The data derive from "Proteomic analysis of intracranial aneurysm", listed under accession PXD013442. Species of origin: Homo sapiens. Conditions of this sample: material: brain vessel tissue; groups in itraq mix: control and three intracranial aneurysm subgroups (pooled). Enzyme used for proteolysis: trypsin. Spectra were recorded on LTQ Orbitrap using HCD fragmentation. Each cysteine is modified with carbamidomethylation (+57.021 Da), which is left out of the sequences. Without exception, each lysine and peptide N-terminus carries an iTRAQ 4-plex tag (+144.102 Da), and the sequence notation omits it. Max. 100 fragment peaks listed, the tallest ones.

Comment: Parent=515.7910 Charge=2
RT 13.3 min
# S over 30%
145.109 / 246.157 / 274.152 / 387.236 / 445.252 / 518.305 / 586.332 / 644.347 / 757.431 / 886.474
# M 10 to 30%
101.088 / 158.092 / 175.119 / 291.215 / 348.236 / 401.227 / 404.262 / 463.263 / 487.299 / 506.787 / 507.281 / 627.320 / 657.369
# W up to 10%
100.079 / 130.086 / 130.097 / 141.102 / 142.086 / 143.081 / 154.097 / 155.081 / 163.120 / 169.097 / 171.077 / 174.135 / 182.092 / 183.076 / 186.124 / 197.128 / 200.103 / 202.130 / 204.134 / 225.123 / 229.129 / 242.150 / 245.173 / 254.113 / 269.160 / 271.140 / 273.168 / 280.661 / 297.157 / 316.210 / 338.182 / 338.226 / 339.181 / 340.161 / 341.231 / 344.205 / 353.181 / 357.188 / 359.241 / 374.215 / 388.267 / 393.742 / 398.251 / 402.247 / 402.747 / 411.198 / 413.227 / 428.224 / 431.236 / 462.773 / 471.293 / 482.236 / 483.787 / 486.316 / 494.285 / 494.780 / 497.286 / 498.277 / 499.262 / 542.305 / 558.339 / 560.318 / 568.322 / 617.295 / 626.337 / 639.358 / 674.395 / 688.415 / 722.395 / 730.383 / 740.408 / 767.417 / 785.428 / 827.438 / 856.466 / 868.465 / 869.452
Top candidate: ELQAAQAR 0.99
Modifications: only the fixed ones | Chemical formula: C40[13C]3H75N14[15N]O14 | Mass error: -1.4 ppm | Explained intensity: 60% | Backbone bonds with an ion: 6 of 7 | Neutral mass: 1029.567 Da | Order taken from the database: Q3-A4
Matched peaks: {"y1": 175.119, "y2": 246.157, "y3": 374.215, "y4": 445.252, "y6": 644.347, "y7": 757.431, "b1": 274.152, "b2": 387.236, "b4": 586.332, "b5": 657.369, "b6": 785.428, "b7": 856.466, "y1-NH3": 158.092, "y2-NH3": 229.129, "y3-NH3": 357.188, "y4-NH3": 428.224, "y5-NH3": 499.262, "y6-NH3": 627.320, "y7-NH3": 740.408, "b3-H2O": 497.286, "b4-H2O": 568.322, "b5-H2O": 639.358, "b6-H2O": 767.417, "a2": 359.241, "a3": 487.299, "a4": 558.339, "prec-H2O²⁺": 506.787, "prec-NH3²⁺": 507.281, "internal AA": 143.081, "internal QA": 200.103, "internal LQ": 242.150, "internal QAA": 271.140, "whole tag": 145.109}